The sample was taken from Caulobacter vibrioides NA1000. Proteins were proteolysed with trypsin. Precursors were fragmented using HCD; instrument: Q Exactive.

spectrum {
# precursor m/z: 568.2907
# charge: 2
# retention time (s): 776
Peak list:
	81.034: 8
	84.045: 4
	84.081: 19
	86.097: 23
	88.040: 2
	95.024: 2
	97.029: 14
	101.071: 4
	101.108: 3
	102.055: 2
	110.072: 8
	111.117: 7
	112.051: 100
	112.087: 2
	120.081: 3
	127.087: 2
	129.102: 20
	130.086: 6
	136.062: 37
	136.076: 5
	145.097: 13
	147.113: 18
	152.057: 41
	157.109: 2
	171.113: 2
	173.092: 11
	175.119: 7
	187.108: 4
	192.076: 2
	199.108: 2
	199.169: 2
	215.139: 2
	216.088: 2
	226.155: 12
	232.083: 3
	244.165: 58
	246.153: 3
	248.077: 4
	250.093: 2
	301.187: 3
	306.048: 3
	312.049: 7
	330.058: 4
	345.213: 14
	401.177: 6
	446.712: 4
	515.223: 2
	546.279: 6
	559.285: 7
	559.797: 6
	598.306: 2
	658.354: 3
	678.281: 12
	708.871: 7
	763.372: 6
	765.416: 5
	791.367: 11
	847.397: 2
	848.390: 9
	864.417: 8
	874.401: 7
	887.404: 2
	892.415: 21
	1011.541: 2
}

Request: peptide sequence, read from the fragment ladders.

A precursor at m/z 568.2907 with charge 2+ means a neutral mass of 1134.567 Da.

y ladder, read from the C-terminal end, beginning with water plus a proton (19.018):
y1 147.113: +128.095 = K
y2 244.165: +97.052 = P
y3 345.213: +101.048 = T
MH+ minus the last y ion: 790.36 = a gap (residues unknown)

Reading the b ions from the N-terminus, with a proton (1.007) as the start:
b? 401.177: +400.170 = a gap (residues unknown)
b? 515.223: +114.046 = a mass that would fit N, or G + G
b? 678.281: +163.058 = Y
b? 791.367: +113.086 = L/I
b? 892.415: +101.048 = T
MH+ - H2O - last b ion: 225.15 = a gap consistent with K + P

Result: <400.170><114.046>YLTPK, incomplete where a mass is shown. Any L could be I.

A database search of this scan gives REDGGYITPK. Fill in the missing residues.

400.170: RED, 400.171 by calculation
114.046: GG, 114.043 by calculation
Its calculated mass is 1134.567 Da, and the precursor gives 1134.567.

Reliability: confident
Matched peaks:
84.045,immonium E-H2O
84.081,immonium K-NH3
86.097,immonium L/I
88.040,immonium D
101.108,immonium K
102.055,immonium E
112.087,immonium R-NH3
129.102,y1-H2O+
130.086,y1-NH3+
136.076,immonium Y
147.113,y1+
226.155,y2-H2O+
244.165,y2+
345.213,y3+
401.177,b3+
446.712,b8++
515.223,b5+
559.285,precursor-H2O++
678.281,b6+
763.372,a7+
791.367,b7+
864.417,a8+
874.401,b8-H2O+
892.415,b8+